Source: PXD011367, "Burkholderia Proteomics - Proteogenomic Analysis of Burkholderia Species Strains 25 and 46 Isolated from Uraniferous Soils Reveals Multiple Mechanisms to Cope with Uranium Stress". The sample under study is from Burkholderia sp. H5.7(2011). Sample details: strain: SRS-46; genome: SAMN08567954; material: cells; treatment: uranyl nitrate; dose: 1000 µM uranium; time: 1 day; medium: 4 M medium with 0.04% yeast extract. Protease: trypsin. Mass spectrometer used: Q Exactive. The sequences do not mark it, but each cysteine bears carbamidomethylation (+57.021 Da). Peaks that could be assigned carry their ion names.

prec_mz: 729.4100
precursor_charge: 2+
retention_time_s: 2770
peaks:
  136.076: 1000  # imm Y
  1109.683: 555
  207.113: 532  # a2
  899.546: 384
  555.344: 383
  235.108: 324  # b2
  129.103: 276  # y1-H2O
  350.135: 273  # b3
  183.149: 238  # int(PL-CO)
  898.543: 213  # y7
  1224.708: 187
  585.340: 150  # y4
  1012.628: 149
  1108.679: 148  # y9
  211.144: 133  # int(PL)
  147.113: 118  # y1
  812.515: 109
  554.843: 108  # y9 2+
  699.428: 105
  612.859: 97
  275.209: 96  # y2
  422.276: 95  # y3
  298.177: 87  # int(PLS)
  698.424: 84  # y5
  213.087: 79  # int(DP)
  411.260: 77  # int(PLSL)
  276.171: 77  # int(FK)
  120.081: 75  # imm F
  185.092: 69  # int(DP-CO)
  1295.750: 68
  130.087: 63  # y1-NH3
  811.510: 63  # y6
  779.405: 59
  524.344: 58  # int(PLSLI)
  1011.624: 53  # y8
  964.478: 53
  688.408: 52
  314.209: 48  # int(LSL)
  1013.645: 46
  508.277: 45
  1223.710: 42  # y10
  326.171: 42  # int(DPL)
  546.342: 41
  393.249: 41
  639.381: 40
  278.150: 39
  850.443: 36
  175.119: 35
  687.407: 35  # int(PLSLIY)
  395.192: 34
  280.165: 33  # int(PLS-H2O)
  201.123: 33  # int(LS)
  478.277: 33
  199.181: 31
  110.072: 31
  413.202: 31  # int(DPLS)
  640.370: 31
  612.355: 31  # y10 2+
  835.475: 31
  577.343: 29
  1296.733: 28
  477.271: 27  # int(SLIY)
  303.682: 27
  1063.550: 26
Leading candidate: YADPLSLIYFKK
Est. probability: 0.99
Formula: C72H108N14O18
Precursor error: +6.1 ppm
Matched intensity: 63%
Cleavages seen: 10 of 11
Measured neutral mass: 1456.805 Da
Looks chimeric with: LLNENGQEGAVVNASDVVFGR/3 at m/z 730.04, with y1 175.12, y4 478.28, y5 577.34, y7 779.41, y8 850.44, y10 1063.55